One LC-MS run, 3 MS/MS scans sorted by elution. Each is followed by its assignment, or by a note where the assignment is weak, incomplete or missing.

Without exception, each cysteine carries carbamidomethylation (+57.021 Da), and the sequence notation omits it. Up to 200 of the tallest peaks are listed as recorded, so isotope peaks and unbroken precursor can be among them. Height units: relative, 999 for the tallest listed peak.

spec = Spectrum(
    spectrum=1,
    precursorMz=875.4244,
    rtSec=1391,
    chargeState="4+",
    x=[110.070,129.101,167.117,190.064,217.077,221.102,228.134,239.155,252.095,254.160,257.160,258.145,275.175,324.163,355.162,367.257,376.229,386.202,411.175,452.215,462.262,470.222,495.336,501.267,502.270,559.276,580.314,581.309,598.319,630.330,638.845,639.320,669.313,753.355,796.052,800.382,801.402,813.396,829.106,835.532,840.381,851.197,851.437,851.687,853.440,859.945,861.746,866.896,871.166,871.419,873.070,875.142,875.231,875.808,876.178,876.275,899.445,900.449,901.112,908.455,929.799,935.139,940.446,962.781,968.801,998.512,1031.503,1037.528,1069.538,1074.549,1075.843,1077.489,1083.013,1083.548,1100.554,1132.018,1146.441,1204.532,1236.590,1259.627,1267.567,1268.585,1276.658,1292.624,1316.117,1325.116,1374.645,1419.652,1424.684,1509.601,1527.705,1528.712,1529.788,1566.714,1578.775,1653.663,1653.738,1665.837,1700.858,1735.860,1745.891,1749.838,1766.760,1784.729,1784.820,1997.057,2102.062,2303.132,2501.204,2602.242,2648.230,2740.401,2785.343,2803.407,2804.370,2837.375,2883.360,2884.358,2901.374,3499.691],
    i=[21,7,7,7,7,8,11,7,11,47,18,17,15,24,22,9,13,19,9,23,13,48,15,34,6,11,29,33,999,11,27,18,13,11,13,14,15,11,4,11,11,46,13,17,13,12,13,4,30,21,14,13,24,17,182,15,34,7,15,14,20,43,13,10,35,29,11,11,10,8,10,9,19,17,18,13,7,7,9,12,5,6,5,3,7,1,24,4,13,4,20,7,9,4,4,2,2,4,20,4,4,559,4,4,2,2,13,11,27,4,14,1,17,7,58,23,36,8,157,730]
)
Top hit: RPLKPSRS[Phospho]DAADM[Oxidation]LAQVESNHTVVSDPPEQK
Confidence: more likely than not
Lower-ranked matches: RPLKPS[Phospho]RSDAADM[Oxidation]LAQVESNHTVVSDPPEQK (less likely)
These differ only in where the modification sits.
What each peak is for the first candidate: immonium H at 110.070, y1-H2O+ at 129.101, int(QV) at 228.134, b2+ at 254.160, y2-H2O+ at 257.160, y2-NH3+ at 258.145, y2+ at 275.175, int(PEQ) at 355.162, y3-H2O+ at 386.202, int(PPEQ) at 452.215, b4+ at 495.336, y4+ at 501.267, y4+ isotope at 502.270, b9++ at 559.276, y5-H2O+ at 580.314, y5+ at 598.319, b12-H3PO4++ at 638.845, y7+ at 800.382, b7+ at 835.532, p-NH3++++ at 871.166, p-NH3++++ isotope at 871.419, y8+ at 899.445, y8+ isotope at 900.449, y9+ at 998.512, b18++ at 1031.503, b20++ at 1132.018, b11+ at 1259.627, b12-H3PO4+ at 1276.658, b12+ at 1374.645, y14+ at 1566.714, y15+ at 1665.837, b16-H3PO4+ at 1735.860, p++ at 1749.838, b22+ at 2501.204, b26-H3PO4+ at 2803.407, b26-CH4SO+ at 2837.375, b26-H2O+ at 2883.360, b26-H2O+ isotope at 2884.358, b26+ at 2901.374

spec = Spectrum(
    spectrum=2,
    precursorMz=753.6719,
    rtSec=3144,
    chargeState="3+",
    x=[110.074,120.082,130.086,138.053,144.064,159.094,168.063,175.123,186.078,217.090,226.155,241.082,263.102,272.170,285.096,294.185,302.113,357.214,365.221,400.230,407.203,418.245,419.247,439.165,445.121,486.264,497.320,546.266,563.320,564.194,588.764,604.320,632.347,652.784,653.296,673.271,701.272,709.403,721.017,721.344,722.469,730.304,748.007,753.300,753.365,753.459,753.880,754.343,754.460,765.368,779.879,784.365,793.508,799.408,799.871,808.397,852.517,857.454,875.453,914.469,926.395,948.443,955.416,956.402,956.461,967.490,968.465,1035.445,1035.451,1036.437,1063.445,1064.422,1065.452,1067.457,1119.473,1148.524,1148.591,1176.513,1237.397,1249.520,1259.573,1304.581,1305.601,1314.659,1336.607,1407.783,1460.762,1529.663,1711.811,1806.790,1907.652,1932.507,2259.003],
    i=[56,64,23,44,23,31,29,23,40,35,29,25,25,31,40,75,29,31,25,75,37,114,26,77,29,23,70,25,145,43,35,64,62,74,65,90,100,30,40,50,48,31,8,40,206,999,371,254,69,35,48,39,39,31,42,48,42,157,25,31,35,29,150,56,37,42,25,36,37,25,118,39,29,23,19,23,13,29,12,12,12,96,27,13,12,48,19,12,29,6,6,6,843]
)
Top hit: FDWDHPQHLQPQS[Phospho]PTAFK
Confidence: almost certain
Intensity explained: 40%
Bonds covered: 10 of 17
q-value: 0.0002
What each peak is: immonium H at 110.074, immonium F at 120.082, y1-NH3+ at 130.086, immonium W at 159.094, b2+ at 263.102, y2+ at 294.185, y3+ at 365.221, y5+ at 563.320, b9++ at 588.764, int(PQHLQ) at 604.320, y6-H3PO4+ at 632.347, b10++ at 652.784, a5+ at 673.271, b5+ at 701.272, p-H3PO4+++ at 721.017, y6+ at 730.304, p-NH3+++ at 748.007, y13++ at 779.879, y14-H3PO4++ at 799.408, b13-H3PO4++ at 799.871, y8-H3PO4+ at 857.454, b7+ at 926.395, y8+ at 955.416, a8+ at 1035.445, b8+ at 1063.445, a9+ at 1148.524, b9+ at 1176.513, b10+ at 1304.581, y13-H3PO4+ at 1460.762, b12+ at 1529.663, p+ at 2259.003

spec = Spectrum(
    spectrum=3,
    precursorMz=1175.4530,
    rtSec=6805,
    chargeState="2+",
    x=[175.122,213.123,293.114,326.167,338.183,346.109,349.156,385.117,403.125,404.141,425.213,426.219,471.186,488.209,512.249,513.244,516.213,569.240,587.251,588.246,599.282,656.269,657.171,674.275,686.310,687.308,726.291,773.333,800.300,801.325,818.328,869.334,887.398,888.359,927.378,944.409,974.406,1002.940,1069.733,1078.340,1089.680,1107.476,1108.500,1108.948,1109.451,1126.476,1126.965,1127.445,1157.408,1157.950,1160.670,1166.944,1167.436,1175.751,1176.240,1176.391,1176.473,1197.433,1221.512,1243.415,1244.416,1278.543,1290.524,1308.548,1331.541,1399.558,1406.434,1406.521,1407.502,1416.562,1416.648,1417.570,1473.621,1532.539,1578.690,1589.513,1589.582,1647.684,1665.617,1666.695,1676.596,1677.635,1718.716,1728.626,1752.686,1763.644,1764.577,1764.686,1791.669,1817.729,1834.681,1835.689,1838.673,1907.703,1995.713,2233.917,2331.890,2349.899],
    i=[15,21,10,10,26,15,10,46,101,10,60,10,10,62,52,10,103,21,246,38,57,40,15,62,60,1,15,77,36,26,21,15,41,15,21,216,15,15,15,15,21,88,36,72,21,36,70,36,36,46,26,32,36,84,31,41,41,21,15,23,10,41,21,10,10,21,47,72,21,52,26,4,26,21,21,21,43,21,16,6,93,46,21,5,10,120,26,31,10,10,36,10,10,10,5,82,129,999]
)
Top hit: [Gln->pyro-Glu]-QM[Oxidation]SGLASSGS[Phospho]SGNYGNSSSSSYR
Confidence: about even
Lower-ranked matches: [Gln->pyro-Glu]-QM[Oxidation]SGLASSGSS[Phospho]GNYGNSSSSSYR (about even)
These differ only in where the modification sits.
What each peak is for the first candidate: y1+ at 175.122, y2+ at 338.183, b3+ at 346.109, b4-H2O+ at 385.117, b4+ at 403.125, y3+ at 425.213, y3+ isotope at 426.219, y4+ at 512.249, b5+ at 516.213, b6-H2O+ at 569.240, b6+ at 587.251, y5+ at 599.282, b7-H2O+ at 656.269, b7+ at 674.275, y6+ at 686.310, y6+ isotope at 687.308, y7+ at 773.333, b9+ at 818.328, y8+ at 887.398, y9-NH3+ at 927.378, y9+ at 944.409, y19++ at 974.406, y10+ at 1107.476, p-H3PO4++ at 1126.476, p-NH3++ at 1166.944, p-NH3++ isotope at 1167.436, y11+ at 1221.512, b13+ at 1243.415, b13+ isotope at 1244.416, y12+ at 1278.543, b14+ at 1406.521, y14+ at 1532.539, y15+ at 1589.582, y16+ at 1676.596, y17+ at 1763.644, y18+ at 1834.681, y18+ isotope at 1835.689, b19+ at 1838.673, b20-H2O+ at 1907.703, b21-NH3+ at 1995.713, p+ at 2349.899

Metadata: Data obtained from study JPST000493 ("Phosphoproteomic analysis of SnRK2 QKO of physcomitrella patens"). Sample details: organism: Physcomitrella patens. The proteins were cleaved with trypsin. Instrument | TripleTOF 5600.